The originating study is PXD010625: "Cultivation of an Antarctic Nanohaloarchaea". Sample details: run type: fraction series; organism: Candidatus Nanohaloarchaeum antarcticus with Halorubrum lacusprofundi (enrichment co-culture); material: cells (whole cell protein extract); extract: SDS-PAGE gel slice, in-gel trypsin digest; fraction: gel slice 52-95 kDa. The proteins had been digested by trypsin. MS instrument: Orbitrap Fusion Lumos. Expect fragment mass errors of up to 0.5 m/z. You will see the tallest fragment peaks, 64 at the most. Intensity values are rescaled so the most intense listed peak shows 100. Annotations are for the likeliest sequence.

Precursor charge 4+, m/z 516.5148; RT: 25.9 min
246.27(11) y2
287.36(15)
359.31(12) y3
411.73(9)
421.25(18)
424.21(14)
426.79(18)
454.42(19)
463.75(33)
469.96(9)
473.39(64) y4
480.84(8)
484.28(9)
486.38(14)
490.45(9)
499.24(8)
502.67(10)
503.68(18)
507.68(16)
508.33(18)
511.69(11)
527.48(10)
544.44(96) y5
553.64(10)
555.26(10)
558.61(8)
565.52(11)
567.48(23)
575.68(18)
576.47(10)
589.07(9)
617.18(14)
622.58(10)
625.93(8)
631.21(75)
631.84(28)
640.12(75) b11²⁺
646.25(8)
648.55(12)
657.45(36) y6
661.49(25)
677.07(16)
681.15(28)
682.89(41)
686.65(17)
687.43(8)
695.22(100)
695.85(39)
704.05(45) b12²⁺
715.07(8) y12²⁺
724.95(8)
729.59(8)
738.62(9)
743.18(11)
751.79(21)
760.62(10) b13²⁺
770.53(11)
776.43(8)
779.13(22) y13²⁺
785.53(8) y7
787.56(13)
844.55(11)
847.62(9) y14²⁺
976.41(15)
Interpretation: QGLAHQDRDEQQLANIAR
Match probability: 0.99
Modifications: none; Elemental formula: C84H139N31O30; Mass error: -0.2 ppm; Intensity explained: 30%; Bonds covered: 9 of 17; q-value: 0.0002; Measured neutral mass: 2062.030 Da; Order not shown by the fragments: Q1-A4, D7-Q11, A17-R18